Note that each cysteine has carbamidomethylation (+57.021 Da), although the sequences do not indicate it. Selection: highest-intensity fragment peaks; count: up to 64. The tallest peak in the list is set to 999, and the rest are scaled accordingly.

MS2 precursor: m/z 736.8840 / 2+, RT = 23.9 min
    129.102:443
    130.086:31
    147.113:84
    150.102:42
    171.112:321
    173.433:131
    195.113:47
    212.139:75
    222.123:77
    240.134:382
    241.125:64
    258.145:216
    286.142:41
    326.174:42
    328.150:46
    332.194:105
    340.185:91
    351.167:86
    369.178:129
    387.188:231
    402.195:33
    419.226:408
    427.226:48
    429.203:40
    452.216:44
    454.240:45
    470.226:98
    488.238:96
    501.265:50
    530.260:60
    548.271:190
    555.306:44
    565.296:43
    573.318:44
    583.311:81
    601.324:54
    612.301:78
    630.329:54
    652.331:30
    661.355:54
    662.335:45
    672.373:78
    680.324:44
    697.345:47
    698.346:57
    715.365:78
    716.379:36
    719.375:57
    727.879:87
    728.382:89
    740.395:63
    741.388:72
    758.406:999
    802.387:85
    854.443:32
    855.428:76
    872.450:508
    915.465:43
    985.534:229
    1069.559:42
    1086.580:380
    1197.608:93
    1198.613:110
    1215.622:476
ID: (ac)-SKETLNPLESGQK
Reliability: confident
Close rivals: nothing close
Molecular formula: C62H105N17O24
Calculated monoisotopic mass: 1471.7518 Da
Precursor mass error: +1.1 ppm
Share of listed intensity explained: 79%
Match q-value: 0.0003
Observed mass: 1471.753 Da
Stretches of unproven order: none
Fragment matches:
- 147.113: y(1)
- 332.194: y(3)
- 419.226: y(4)
- 548.271: y(5)
- 661.355: y(6)
- 758.406: y(7)
- 872.450: y(8)
- 985.534: y(9)
- 1086.580: y(10)
- 1215.622: y(11)
- 672.373: y(12)++
- 258.145: b(2)
- 387.188: b(3)
- 488.238: b(4)
- 601.324: b(5)
- 715.365: b(6)
- 1198.613: b(11)
- 129.102: y(1)-H2O
- 130.086: y(1)-NH3
- 402.195: y(4)-NH3
- 530.260: y(5)-H2O
- 740.395: y(7)-H2O
- 741.388: y(7)-NH3
- 854.443: y(8)-H2O
- 855.428: y(8)-NH3
- 1069.559: y(10)-NH3
- 1197.608: y(11)-H2O
- 240.134: b(2)-H2O
- 369.178: b(3)-H2O
- 470.226: b(4)-H2O
- 583.311: b(5)-H2O
- 697.345: b(6)-H2O
- 698.346: b(6)-NH3
- 727.879: precursor-H2O++
- 340.185: internal-PLE
- 612.301: internal-PLESGQ
- 728.382: precursor-H2O++ iso1

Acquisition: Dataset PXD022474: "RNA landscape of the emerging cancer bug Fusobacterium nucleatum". The sample is from Fusobacterium nucleatum subsp. nucleatum ATCC 23726. Sample details: strain: ATCC 23726. The protein sample was treated with trypsin for digestion. Setup: Orbitrap Fusion, HCD.